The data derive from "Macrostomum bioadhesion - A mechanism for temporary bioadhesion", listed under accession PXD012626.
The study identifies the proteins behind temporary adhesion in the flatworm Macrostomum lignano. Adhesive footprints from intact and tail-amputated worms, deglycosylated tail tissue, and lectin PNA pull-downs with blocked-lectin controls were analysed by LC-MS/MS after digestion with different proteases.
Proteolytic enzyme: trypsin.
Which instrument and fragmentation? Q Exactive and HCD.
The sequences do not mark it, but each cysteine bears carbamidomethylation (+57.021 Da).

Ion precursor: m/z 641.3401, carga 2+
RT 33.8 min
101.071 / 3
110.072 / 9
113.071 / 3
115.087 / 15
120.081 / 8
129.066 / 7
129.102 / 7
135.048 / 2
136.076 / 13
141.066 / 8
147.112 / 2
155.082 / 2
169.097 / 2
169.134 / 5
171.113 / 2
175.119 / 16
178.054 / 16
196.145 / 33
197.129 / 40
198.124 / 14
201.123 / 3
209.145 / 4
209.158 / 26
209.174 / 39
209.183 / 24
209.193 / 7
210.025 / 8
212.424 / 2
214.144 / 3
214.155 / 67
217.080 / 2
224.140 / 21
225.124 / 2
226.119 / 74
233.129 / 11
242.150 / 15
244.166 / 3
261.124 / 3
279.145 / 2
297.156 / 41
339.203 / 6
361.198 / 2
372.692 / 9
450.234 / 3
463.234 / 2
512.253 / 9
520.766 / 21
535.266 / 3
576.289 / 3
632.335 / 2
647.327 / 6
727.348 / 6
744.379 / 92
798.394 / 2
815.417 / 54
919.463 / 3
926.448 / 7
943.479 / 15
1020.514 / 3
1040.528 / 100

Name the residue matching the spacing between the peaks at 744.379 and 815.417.
Spacing 71.038 -> alanine (A), residue mass 71.037.

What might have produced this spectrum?
QLPQAPASQWR (confident, 99%)

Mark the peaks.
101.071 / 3 a(1)
110.072 / 9 ?
113.071 / 3 ?
115.087 / 15 ?
120.081 / 8 ?
129.066 / 7 ?
129.102 / 7 ?
135.048 / 2 ?
136.076 / 13 ?
141.066 / 8 ?
147.112 / 2 ?
155.082 / 2 ?
169.097 / 2 int(AP)
169.134 / 5 ?
171.113 / 2 ?
175.119 / 16 y(1)
178.054 / 16 ?
196.145 / 33 ?
197.129 / 40 ?
198.124 / 14 int(PQ-CO)
201.123 / 3 ?
209.145 / 4 ?
209.158 / 26 ?
209.174 / 39 ?
209.183 / 24 ?
209.193 / 7 ?
210.025 / 8 ?
212.424 / 2 ?
214.144 / 3 ?
214.155 / 67 a(2)
217.080 / 2 ?
224.140 / 21 b(2)-H2O
225.124 / 2 b(2)-NH3
226.119 / 74 int(PQ)
233.129 / 11 ?
242.150 / 15 b(2)
244.166 / 3 ?
261.124 / 3 ?
279.145 / 2 ?
297.156 / 41 int(PQA)
339.203 / 6 b(3)
361.198 / 2 y(2)
372.692 / 9 y(6)^2
450.234 / 3 b(4)-NH3
463.234 / 2 y(8)-H2O^2
512.253 / 9 y(9)-NH3^2
520.766 / 21 y(9)^2
535.266 / 3 ?
576.289 / 3 y(4)
632.335 / 2 precursor-H2O^2
647.327 / 6 y(5)
727.348 / 6 y(6)-NH3
744.379 / 92 y(6)
798.394 / 2 y(7)-NH3
815.417 / 54 y(7)
919.463 / 3 ?
926.448 / 7 y(8)-NH3
943.479 / 15 y(8)
1020.514 / 3 ?
1040.528 / 100 y(9)

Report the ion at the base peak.
m/z 1040.528 is y(9): the last 9 residues (PQAPASQWR), charge 1+.